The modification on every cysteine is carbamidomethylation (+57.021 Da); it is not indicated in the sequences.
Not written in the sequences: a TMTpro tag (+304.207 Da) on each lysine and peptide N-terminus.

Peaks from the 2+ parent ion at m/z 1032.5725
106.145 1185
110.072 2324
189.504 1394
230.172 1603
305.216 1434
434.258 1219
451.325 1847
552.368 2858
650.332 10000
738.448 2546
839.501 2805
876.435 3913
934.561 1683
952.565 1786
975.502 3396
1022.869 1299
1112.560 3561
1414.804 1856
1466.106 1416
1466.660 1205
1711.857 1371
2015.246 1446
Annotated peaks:
451.325  y1
552.368  y2
738.448  y3
839.501  y4
952.565  y5
1414.804  y9
434.258  b1
650.332  b3
876.435  b5
975.502  b6
1112.560  b7
934.561  y5-H2O
110.072  Imm-H
305.216  whole tag
Proposed peptides: {"ETDPEVHLTWTK": "high"}
Formula: C81[13C]14H148N18[15N]4O28; Monoisotopic mass: 2063.1185 Da; Error: +5.8 ppm; Backbone bonds with an ion: 9 of 11; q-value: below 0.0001; From protein: Solute carrier family 12 member 5 (Slc12a5, Q91V14); Protein positions: 1021-1032; Neutral mass: 2063.130 Da; Order not shown by the fragments: T2-D3, P4-E5

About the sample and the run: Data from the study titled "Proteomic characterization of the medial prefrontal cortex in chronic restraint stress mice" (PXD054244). The sample is from Mus musculus. Protein cleavage by trypsin. Mass spectrometer: Orbitrap Fusion Lumos.